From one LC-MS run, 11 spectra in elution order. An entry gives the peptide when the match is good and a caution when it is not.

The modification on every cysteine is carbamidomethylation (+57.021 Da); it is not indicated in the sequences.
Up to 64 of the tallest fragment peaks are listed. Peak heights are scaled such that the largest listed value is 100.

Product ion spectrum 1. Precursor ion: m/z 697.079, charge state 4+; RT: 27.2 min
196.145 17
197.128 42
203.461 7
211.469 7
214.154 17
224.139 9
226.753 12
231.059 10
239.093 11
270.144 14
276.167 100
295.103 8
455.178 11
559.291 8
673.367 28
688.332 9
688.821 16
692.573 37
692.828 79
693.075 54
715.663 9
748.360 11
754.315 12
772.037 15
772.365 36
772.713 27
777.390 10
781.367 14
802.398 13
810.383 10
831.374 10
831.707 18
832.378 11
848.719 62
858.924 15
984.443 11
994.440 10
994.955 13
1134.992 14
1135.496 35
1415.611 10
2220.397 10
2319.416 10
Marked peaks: 276.167: y2 +TR; 559.291: y10++; 688.332: y12++ +EE; 781.367: y14++ +GE; 994.440: y18++; 748.360: y20+++ +VR; 772.037: y21+++ +A; 810.383: y22+++ +D; 848.719: y23+++ +D; 772.365: y14-H2O++; 224.139: b2-H2O; 455.178: b4-NH3; 214.154: a2; 692.573: precursor-H2O++++; 692.828: precursor-NH3++++; 231.059: int. DD; 693.075: precursor-NH3++++ isotope
Top hit: QLDDAVRPEAEGEEEGRATVNQDTR (good, 90%)
Formula: C111H181N37O47
Residues the ladder does not order: Q1-L2, V6-R7, P8-E11, G12-E13, G16-D23, T24-R25

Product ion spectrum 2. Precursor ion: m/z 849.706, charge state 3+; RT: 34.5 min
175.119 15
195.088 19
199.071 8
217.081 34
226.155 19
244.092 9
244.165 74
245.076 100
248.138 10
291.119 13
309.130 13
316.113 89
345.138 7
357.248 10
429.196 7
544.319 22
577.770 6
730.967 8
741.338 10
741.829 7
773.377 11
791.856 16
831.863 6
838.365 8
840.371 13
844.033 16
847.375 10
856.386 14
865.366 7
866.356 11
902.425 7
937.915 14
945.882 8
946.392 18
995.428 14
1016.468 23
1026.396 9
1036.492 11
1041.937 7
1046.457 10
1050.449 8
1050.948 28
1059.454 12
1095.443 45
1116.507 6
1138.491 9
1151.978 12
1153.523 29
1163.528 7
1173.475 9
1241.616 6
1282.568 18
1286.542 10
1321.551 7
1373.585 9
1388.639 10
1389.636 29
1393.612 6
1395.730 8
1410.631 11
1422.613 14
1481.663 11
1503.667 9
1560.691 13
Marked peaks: 175.119: y1 +R; 544.319: y4 +QQI; 773.377: y6 +ND; 902.425: y7 +E; 1016.468: y8 +N; 1153.523: y9 +H; 1282.568: y10 +E; 1410.631: y11 +Q; 1481.663: y12 +A; 741.338: y12++; 791.856: y13++ +T; 856.386: y14++ +E; 937.915: y15++ +Y; 995.428: y16++ +D; 1059.454: y17++ +Q; 245.076: b2 +DE; 316.113: b3 +A; 429.196: b4 +I; 1393.612: y11-NH3; 847.375: y14-H2O++; 1050.449: y17-H2O++; 1050.948: y17-NH3++; 217.081: a2; 244.092: int. QD
Top hit: DEAIQDYETAQEHNENDQQIR with an M+1 precursor (good, 90%)
Formula: C103H156N32O44
Residues the ladder does not order: D1-E2, N16-D17, Q18-I20

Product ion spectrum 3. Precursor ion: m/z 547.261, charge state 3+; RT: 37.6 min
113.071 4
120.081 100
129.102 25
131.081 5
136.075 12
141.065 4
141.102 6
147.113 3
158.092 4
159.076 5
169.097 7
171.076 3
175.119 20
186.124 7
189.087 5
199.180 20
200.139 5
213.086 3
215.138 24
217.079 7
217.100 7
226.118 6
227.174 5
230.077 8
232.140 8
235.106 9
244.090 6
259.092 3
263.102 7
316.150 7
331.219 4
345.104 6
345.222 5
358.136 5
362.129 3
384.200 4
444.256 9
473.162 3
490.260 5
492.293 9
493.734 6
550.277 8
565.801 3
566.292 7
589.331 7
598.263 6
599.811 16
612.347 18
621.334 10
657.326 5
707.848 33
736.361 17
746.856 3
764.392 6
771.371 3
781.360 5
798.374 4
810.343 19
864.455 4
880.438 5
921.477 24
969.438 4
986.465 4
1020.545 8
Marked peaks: 175.119: y1 +R; 232.140: y2 +G; 345.222: y3 +L; 492.293: y4 +F; 621.334: y5 +E; 736.361: y6 +D; 864.455: y7 +K; 921.477: y8 +G; 1020.545: y9 +V; 746.856: y13++; 263.102: b2 +FD; 158.092: y1-NH3; 565.801: y10-H2O++; 566.292: y10-NH3++; 235.106: a2; 345.104: int. DND; 358.136: int. NDQ; 473.162: int. DNDQ; 120.081: imm. F
Top hit: FDNDQVGKDEFLGR (firm, 99%)
Formula: C71H106N20O25
Residues the ladder does not order: N3-Q5

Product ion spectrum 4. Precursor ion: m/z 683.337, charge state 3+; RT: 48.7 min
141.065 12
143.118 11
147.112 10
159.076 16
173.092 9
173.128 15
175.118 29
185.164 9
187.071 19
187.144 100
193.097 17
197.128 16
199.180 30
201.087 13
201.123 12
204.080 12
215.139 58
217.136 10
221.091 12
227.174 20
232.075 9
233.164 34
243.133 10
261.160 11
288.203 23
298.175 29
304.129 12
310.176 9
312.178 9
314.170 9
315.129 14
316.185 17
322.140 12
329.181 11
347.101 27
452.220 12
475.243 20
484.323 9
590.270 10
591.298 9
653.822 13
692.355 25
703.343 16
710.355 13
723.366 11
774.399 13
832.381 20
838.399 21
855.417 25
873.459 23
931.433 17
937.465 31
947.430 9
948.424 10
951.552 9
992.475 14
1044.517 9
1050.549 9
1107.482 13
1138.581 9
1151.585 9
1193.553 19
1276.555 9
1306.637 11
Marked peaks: 175.118: y1 +R; 288.203: y2 +I; 692.355: y6; 855.417: y7 +Y; 992.475: y8 +H; 1193.553: y10 +SN; 1306.637: y11 +L; 653.822: y11++; 187.071: b2 +AD; 315.129: b3 +Q; 838.399: y7-NH3; 723.366: b7-H2O; 159.076: a2; 314.170: int. AEI
Top hit: ADQAEILLSNHYTSSEIR with an M+1 precursor (good, 90%)
Formula: C87H139N25O32
Residues the ladder does not order: A1-D2, A4-L7, S9-N10, T13-E16

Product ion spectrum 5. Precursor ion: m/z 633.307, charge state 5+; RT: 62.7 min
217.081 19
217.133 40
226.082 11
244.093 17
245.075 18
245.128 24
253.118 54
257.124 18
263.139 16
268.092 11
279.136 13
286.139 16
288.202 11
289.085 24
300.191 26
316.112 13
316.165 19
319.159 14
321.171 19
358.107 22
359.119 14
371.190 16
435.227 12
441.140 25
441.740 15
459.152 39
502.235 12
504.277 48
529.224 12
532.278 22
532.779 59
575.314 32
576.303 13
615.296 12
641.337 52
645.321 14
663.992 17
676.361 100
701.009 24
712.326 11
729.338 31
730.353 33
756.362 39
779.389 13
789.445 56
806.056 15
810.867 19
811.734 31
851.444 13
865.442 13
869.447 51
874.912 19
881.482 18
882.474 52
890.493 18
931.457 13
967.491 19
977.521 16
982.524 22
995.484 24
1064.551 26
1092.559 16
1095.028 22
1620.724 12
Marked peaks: 319.159: y3 +DGK; 504.277: y5 +GK; 641.337: y6 +H; 321.171: y6++; 756.362: y7 +D; 869.447: y8 +L; 435.227: y8++; 982.524: y9 +I; 645.321: y11++ +CF; 1620.724: y14 +SED; 810.867: y14++; 874.912: y15++ +K; 931.457: y16++ +L; 995.484: y18++ +GA; 663.992: y18+++; 1095.028: y20++ +AQ; 730.353: y20+++; 779.389: y21+++ +F; 811.734: y22+++ +P; 300.191: b3 +SLV; 615.296: b6 +ADE; 729.338: b7 +N; 851.444: y8-H2O; 257.124: int. AQG; 286.139: int. VAD; 316.112: int. ADE; 316.165: int. PFA; 359.119: int. DEN
Top hit: SLVADENPFAQGALKSEDCFILDHGKDGK with an M+1 precursor (fair, 75%); else SLVADENPFAQ(deam)GALKSEDCFILDHGKDGK (speculative, 10%)

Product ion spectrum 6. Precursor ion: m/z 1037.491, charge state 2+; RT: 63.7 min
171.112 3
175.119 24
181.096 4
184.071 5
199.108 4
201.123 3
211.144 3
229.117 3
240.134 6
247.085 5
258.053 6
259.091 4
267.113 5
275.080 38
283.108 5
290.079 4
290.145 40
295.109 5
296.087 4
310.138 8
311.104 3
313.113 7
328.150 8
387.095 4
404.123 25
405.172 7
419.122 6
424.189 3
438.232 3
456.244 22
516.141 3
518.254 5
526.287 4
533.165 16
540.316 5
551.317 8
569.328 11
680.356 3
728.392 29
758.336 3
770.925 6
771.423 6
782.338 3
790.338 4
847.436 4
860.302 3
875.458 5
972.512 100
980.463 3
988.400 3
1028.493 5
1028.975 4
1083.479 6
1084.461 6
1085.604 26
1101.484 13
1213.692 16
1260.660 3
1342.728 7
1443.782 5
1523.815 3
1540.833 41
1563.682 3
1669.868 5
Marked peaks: 175.119: y1 +R; 290.145: y2 +D; 405.172: y3 +D; 518.254: y4 +I; 728.392: y6 +PI; 875.458: y7 +F; 972.512: y8 +P; 1085.604: y9 +L; 1213.692: y10 +K; 1342.728: y11 +E; 1443.782: y12 +T; 1540.833: y13 +P; 770.925: y13++; 1669.868: y14 +E; 275.080: b2 +NC; 404.123: b3 +E; 533.165: b4 +E; 860.302: b7 +PTE; 988.400: b8 +K; 1101.484: b9 +L; 1523.815: y13-NH3; 258.053: b2-NH3; 387.095: b3-NH3; 516.141: b4-NH3; 1083.479: b9-H2O; 1084.461: b9-NH3; 247.085: a2; 1028.493: precursor-NH3++; 171.112: int. PT-CO; 181.096: int. PT-H2O; 199.108: int. PT; 201.123: int. ID-CO; 211.144: int. LP; 229.117: int. ID; 259.091: int. EE; 290.079: int. CE; 310.138: int. EPT-H2O; 328.150: int. EPT; 419.122: int. CEE; 456.244: int. PTEK; 569.328: int. PTEKL; 771.423: y13++ isotope
Top hit: NCEEPTEKLPFPIIDDR with an M+1 precursor (good, 90%)
Formula: C90H141N23O31S
Residues the ladder does not order: N1-C2, P12-I13

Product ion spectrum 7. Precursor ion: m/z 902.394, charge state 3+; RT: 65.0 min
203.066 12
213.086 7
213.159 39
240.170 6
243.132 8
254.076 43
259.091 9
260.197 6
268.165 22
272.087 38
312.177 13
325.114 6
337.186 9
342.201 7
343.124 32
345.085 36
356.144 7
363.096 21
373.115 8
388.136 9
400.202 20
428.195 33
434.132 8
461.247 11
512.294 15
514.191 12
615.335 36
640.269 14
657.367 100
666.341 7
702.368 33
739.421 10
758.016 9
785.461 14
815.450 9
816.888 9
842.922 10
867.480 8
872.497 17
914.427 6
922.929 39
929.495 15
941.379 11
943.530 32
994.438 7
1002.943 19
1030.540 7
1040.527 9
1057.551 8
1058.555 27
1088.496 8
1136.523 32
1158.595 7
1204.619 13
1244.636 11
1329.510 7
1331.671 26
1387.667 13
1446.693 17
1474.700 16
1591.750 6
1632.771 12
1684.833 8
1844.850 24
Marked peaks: 461.247: y4; 657.367: y6 +PV; 785.461: y7 +K; 872.497: y8 +S; 943.530: y9 +A; 1058.555: y10 +D; 1244.636: y11 +W; 1331.671: y12 +S; 666.341: y12++; 1446.693: y13 +D; 1632.771: y14 +W; 816.888: y14++; 1844.850: y16 +PD; 922.929: y16++; 1002.943: y17++ +C; 1136.523: y20++ +PGL; 203.066: b2 +DS; 363.096: b3 +C; 434.132: b4 +A; 994.438: y17-NH3++; 345.085: b3-H2O; 213.086: int. PD; 268.165: int. PGL; 373.115: int. CPD; 428.195: int. PGLC; 514.191: int. PDWD; 640.269: int. PGLCPD
Top hit: DSCAPGLCPDWDSWDASKPVTNAR (firm, 99%)
Formula: C114H169N33O40S2
Residues the ladder does not order: D1-S2, P5-L7, P9-D10, P19-V20, T21-R24

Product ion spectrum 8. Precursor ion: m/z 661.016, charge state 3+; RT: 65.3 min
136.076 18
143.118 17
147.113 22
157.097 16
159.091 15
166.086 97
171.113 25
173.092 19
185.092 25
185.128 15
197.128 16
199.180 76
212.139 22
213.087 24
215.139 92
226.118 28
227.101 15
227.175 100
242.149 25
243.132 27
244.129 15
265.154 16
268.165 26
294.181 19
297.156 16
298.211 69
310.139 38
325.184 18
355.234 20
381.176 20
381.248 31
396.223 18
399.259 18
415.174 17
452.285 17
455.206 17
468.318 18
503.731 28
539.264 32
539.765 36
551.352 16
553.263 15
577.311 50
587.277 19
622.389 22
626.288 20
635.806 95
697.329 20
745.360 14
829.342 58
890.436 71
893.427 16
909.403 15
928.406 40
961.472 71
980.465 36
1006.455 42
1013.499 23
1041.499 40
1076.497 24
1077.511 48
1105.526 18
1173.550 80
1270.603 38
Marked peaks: 166.086: y1 +F; 265.154: y2 +V; 890.436: y7; 961.472: y8 +A; 1076.497: y9 +D; 1173.550: y10 +P; 587.277: y10++; 1270.603: y11 +P; 635.806: y11++; 227.175: b2 +LL; 298.211: b3 +A; 468.318: b5 +VA; 622.389: b7-H2O; 199.180: a2; 226.118: int. AAT-H2O; 242.149: int. AVA; 244.129: int. AAT; 310.139: int. PPD; 355.234: int. LAVA; 381.176: int. APPD; 626.288: int. PNREE
Top hit: LLAVAATAPPDAPNREEVF (firm, 99%)
Formula: C89H141N23O28
Residues the ladder does not order: V4-A5, A6-A8, P13-E17

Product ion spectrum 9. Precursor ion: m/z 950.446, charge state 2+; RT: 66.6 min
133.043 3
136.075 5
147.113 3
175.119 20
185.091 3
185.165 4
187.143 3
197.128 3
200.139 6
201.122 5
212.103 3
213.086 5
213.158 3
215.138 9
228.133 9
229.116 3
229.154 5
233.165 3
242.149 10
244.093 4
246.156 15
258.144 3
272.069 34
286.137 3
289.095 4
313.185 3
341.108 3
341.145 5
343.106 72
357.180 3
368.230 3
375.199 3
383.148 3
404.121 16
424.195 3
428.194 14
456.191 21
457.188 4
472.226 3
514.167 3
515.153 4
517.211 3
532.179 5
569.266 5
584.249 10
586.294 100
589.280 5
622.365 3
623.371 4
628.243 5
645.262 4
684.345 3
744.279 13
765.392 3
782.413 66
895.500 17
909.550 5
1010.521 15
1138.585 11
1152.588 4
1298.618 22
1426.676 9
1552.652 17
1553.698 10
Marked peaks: 175.119: y1 +R; 246.156: y2 +A; 375.199: y3 +E; 586.294: y5 +PN; 782.413: y7 +PV; 895.500: y8 +L; 1010.521: y9 +D; 1138.585: y10 +Q; 1298.618: y11 +C; 1426.676: y12 +Q; 289.095: b2 +CQ; 569.266: y5-NH3; 765.392: y7-NH3; 272.069: b2-NH3; 343.106: b3-NH3; 456.191: b4-NH3; 584.249: b5-NH3; 744.279: b6-NH3; 133.043: a1; 197.128: int. PV; 201.122: int. DL-CO; 212.103: int. PN; 229.116: int. DL; 242.149: int. LQ; 244.093: int. QD; 313.185: int. QAL; 341.145: int. PNE; 404.121: int. CQD; 532.179: int. QCQD
Top hit: CQALQCQDLPVPNEAR with an M+1 precursor (good, 90%)
Formula: C77H127N25O27S2
Residues the ladder does not order: C1-Q2, A3-L4, P10-V11, P12-N13

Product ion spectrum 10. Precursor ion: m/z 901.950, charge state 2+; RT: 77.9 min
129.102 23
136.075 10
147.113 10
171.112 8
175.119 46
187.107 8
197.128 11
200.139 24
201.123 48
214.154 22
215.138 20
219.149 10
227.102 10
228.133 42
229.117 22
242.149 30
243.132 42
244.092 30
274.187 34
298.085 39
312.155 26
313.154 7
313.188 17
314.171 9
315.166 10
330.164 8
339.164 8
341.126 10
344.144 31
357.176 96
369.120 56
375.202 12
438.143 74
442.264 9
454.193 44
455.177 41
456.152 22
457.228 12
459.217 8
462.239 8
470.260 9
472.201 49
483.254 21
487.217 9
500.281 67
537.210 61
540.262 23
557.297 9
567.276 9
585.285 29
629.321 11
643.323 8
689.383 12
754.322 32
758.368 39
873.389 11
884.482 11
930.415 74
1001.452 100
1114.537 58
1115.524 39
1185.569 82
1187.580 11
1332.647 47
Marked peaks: 175.119: y1 +R; 274.187: y2 +V; 500.281: y4 +PE; 629.321: y5 +E; 758.368: y6 +E; 873.389: y7 +D; 930.415: y8 +G; 1001.452: y9 +A; 1114.537: y10 +L; 1185.569: y11 +A; 1332.647: y12 +F; 243.132: b2 +IE; 357.176: b3 +N; 470.260: b4 +L; 483.254: y4-NH3; 339.164: b3-H2O; 215.138: a2; 442.264: a4; 200.139: int. NL-CO; 201.123: int. EV-CO; 227.102: int. EP; 228.133: int. NL; 229.117: int. EV; 242.149: int. LAG; 244.092: int. EN; 313.188: int. ALAG; 375.202: int. NLF
Top hit: IENLFALAGDEEPEVR with an M+1 precursor (good, 90%)
Formula: C79H124N20O28
Residues the ladder does not order: I1-E2, P13-E14

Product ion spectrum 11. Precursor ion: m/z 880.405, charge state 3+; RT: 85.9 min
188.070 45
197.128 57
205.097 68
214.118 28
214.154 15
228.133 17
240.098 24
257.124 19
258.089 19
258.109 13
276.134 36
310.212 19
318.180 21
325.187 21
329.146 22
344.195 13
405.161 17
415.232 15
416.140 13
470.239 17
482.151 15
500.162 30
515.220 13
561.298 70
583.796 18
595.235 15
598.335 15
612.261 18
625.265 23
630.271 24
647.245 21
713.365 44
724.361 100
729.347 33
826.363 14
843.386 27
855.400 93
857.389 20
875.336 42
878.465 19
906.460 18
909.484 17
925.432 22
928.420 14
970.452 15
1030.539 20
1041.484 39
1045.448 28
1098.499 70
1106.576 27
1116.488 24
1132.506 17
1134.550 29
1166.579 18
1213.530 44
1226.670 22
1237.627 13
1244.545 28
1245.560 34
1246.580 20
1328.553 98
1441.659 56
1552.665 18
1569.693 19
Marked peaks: 561.298: y5; 724.361: y6 +Y; 855.400: y7 +M; 1041.484: y8 +W; 1098.499: y9 +G; 1213.530: y10 +D; 1328.553: y11 +D; 1569.693: y13 +QI; 416.140: b4; 630.271: b6 +TI; 729.347: b7 +V; 843.386: b8 +N; 1552.665: y13-NH3; 500.162: b5-NH3; 612.261: b6-H2O; 826.363: b8-NH3; 925.432: b9-NH3; 214.118: int. VN; 228.133: int. VQ; 257.124: int. QQ
Top hit: QDGDTIVNVQQIDDGWMYGTVER (firm, 99%)
Formula: C112H171N31O41S
Residues the ladder does not order: Q1-D4, T5-I6, V9-Q10, Q11-I12, G19-R23

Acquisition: The material is from Homo sapiens. Sample details: clinical group: rheumatoid arthritis; material: CD14+ monocytes; treatment: tocilizumab; time: 4 months; method: LC-MS/MS Q Exactive. The peptide ions were fragmented by HCD.